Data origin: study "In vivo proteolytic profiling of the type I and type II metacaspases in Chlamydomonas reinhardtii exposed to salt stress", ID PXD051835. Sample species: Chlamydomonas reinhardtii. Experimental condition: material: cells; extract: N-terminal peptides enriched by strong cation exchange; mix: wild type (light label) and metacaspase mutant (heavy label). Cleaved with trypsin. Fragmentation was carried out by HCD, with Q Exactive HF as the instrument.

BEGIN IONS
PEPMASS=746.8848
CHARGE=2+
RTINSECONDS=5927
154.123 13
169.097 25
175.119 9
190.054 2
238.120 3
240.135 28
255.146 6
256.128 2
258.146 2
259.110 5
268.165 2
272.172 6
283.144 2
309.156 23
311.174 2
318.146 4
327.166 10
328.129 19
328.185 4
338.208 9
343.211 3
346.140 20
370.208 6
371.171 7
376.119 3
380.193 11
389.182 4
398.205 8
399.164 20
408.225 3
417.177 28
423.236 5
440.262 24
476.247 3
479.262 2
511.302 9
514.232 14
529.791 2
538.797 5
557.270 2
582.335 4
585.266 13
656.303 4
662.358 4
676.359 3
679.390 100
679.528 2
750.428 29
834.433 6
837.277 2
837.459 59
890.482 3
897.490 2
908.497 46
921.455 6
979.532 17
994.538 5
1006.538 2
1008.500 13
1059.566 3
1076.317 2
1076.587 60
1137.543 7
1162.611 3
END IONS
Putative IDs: {"(pyro)-QFSAPAASAPAAPAPR": "high"}
Calculated mass: 1491.7470 Da
Precursor mass error: +5.4 ppm
Matched intensity: 81%
Bond coverage: 14 of 15
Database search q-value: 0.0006
Protein match: 3'-5' exonuclease domain-containing protein (CHLRE_16g672100v5, A0A2K3CVN6)
Protein positions: 703-718
Stretches of unproven order: Q1-F2
Annotation: y1 175.119 | y2 272.172 | y3 343.211 | y4 440.262 | y5 511.302 | y6 582.335 | y7 679.390 | y8 750.428 | y9 837.459 | y10 908.497 | y11 979.532 | y12 1076.587 | y12^2 538.797 | b2 259.110 | b3 346.140 | b4 417.177 | b5 514.232 | b6 585.266 | b7 656.303 | y2-17 255.146 | y4-17 423.236 | y7-17 662.358 | y10-18 890.482 | y12-17 1059.566 | y12-18^2 529.791 | b3-18 328.129 | b4-18 399.164 | a3 318.146 | a4 389.182 | a6 557.270 | internal AP 169.097 | internal SAP-18 238.120 | internal APA 240.135 | internal SAP 256.128 | internal APAA 311.174 | internal SAPA 327.166 | internal PAASA 398.205 | internal PAAPA 408.225